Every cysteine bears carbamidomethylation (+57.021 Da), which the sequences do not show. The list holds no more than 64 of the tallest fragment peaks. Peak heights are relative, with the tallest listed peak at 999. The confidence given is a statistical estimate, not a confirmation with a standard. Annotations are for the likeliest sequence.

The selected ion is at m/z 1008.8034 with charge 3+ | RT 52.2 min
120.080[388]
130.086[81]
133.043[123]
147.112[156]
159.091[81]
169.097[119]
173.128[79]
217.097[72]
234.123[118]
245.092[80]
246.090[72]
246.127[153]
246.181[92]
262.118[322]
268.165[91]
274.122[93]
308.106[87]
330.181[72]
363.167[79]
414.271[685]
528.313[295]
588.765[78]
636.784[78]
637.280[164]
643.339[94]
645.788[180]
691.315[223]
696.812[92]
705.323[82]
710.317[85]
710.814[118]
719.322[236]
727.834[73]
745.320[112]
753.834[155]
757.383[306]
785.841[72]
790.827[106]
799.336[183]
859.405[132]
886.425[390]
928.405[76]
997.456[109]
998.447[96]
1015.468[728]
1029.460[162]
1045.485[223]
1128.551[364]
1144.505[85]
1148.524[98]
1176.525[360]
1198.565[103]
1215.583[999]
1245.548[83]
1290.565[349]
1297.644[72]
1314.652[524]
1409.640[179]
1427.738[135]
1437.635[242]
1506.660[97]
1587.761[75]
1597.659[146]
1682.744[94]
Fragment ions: [(120.08, "Imm-F"), (130.09, "y1-NH3"), (133.04, "Imm-C(cam)"), (147.11, "y1"), (159.09, "Imm-W"), (169.10, "PA internal"), (234.12, "a2"), (245.09, "b2-NH3"), (246.09, "MN internal"), (246.13, "CI-CO internal"), (246.18, "y2"), (262.12, "b2"), (268.17, "PAV internal"), (274.12, "CI internal"), (308.11, "FC internal"), (363.17, "b3"), (414.27, "y4"), (528.31, "y5"), (588.77, "b10²⁺"), (636.78, "b11-H2O²⁺"), (637.28, "b11-NH3²⁺"), (643.34, "y6"), (645.79, "b11²⁺"), (691.32, "b6"), (710.32, "b12-H2O²⁺"), (710.81, "b12-NH3²⁺"), (719.32, "b12²⁺"), (757.38, "y7"), (790.83, "b13-NH3²⁺"), (799.34, "b13²⁺"), (859.41, "b8"), (886.43, "y8"), (997.46, "y9-H2O"), (998.45, "y9-NH3"), (1015.47, "y9"), (1045.49, "b9"), (1128.55, "y10"), (1148.52, "a10"), (1176.53, "b10"), (1198.57, "y11-NH3"), (1215.58, "y11"), (1290.57, "b11"), (1314.65, "y12"), (1409.64, "a12"), (1427.74, "y13"), (1437.64, "b12"), (1587.76, "y14"), (1597.66, "b13")]
Best candidate: FNTN(deam)GRPAWMNFCIVSLEENDNPAVK (probable, 95%)
Chemical formula: C132H198N36O42S2; Cleavages seen: 20 of 25; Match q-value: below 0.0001; Observed mass: 3023.388 Da

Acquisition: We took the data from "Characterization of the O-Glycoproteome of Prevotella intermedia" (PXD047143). Species of origin: Prevotella intermedia ATCC 25611 = DSM 20706. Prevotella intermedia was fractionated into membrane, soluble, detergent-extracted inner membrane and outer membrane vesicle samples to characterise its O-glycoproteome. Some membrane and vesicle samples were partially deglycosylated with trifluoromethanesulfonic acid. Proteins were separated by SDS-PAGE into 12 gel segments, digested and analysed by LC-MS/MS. Conditions of this sample: strain: ATCC 25611. Protein digestion was performed with trypsin. The experiment used Orbitrap Fusion Lumos as its mass spectrometer.